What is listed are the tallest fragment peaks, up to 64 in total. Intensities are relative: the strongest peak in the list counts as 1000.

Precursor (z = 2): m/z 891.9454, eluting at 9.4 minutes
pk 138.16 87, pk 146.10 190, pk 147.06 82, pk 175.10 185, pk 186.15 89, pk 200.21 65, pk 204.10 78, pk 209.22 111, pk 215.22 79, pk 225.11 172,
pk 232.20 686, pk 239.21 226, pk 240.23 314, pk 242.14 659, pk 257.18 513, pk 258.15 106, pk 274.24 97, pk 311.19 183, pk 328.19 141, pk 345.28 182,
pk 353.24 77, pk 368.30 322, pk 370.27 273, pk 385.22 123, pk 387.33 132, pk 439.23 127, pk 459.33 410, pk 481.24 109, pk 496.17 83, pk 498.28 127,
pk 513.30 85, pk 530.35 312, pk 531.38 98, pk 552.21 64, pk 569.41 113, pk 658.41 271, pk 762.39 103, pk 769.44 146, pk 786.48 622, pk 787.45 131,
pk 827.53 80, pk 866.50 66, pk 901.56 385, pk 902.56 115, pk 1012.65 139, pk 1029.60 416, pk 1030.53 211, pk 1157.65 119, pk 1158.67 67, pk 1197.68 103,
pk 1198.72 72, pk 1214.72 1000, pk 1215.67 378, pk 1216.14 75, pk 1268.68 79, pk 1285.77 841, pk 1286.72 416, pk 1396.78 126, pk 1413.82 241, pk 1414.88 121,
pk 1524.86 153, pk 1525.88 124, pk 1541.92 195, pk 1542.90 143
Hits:
1) LQQQAGQQDQQANIGR [near certain]
PTMs: none; Chemical formula: C71H119N27O27; Precursor mass error: -0.4 ppm; Cleavages seen: 14 of 15; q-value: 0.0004; Measured neutral mass: 1781.876 Da; Termini: one end was not made by the enzyme; Residues the ladder does not order: L1-Q2
Peaks accounted for:
1214.72 y_11
1285.77 y_12
232.20 y_2
242.14 b_2
786.48 y_7
1029.60 y_9
1286.72 y_12+i
459.33 y_4
901.56 y_8
1215.67 y_11+i
530.35 y_5
370.27 b_3
658.41 y_6
1413.82 y_13
1030.53 y_9+i
1541.92 y_14
175.10 y_1
345.28 y_3
225.11 b_2-NH3
1524.86 y_14-NH3
769.44 y_7-NH3
1542.90 y_14+i
328.19 y_3-NH3
787.45 y_7+i
498.28 b_4
1396.78 y_13-NH3
1525.88 y_14-NH3+i
1414.88 y_13+i
1157.65 y_10
902.56 y_8+i
569.41 b_5
481.24 b_4-NH3
762.39 y_14-H2O^2
1197.68 y_11-NH3
531.38 y_5+i
513.30 y_5-NH3
1268.68 y_12-NH3
215.22 y_2-NH3
353.24 b_3-NH3
1198.72 y_11-NH3+i
1158.67 y_10+i
552.21 b_5-NH3

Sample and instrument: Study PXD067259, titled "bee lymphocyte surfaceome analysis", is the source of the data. Organism(s): Apis mellifera. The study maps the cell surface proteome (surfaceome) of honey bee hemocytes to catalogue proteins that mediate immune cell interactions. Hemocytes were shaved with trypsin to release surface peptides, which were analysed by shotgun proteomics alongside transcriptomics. Sample details: material: hemocytes; extract: cell-surface tryptic shaving peptides. Protease: trypsin. Mass spectrometer Orbitrap Exploris 240, fragmentation HCD. Low-resolution MS/MS; allow 0.5 m/z on fragment masses.